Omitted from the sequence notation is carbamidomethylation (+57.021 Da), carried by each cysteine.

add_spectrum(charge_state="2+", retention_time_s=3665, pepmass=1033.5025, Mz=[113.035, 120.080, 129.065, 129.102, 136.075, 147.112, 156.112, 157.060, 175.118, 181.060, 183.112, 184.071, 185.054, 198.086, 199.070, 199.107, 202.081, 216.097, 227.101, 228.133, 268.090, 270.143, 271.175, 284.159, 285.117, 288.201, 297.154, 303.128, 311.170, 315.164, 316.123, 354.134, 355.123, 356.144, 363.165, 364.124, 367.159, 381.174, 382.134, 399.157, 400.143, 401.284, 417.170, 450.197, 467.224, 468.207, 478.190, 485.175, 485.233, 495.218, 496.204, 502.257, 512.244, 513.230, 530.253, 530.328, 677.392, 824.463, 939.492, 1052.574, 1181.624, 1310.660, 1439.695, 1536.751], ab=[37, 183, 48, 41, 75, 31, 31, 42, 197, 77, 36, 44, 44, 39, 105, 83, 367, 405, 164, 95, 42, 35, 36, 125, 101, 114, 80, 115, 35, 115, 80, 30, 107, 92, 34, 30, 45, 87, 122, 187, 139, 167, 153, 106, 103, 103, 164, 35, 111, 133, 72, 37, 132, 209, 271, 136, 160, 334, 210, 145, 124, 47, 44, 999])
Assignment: TNSNLPEEELDFFEILR - very strong, 99%
Modified residues: none
Mass error: -4.8 ppm
Explained intensity: 75%
Source protein: CCR4-NOT transcription complex subunit 7 (CNOT7, Q9UIV1)
Position in protein: 170-186
Peak identities: 120.08 is imm. F, 175.12 is y1, 184.07 is internal NS-H2O, 198.09 is b2-H2O, 199.07 is b2-NH3, 199.11 is internal PE-CO, 202.08 is internal NS, 216.10 is b2, 227.10 is internal PE, 228.13 is internal NL, 271.18 is y2-NH3, 285.12 is b3-H2O, 288.20 is y2, 297.15 is internal SNL-H2O, 303.13 is b3, 315.16 is internal SNL, 316.12 is internal NSN, 356.14 is internal PEE, 399.16 is b4-H2O, 400.14 is b4-NH3, 401.28 is y3, 417.17 is b4, 502.26 is a5, 512.24 is b5-H2O, 513.23 is b5-NH3, 530.25 is b5, 530.33 is y4, 677.39 is y5, 824.46 is y6, 939.49 is y7, 1052.57 is y8, 1181.62 is y9, 1310.66 is y10, 1439.70 is y11, 1536.75 is y12

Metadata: Species: Homo sapiens. Spectra were acquired by HCD fragmentation.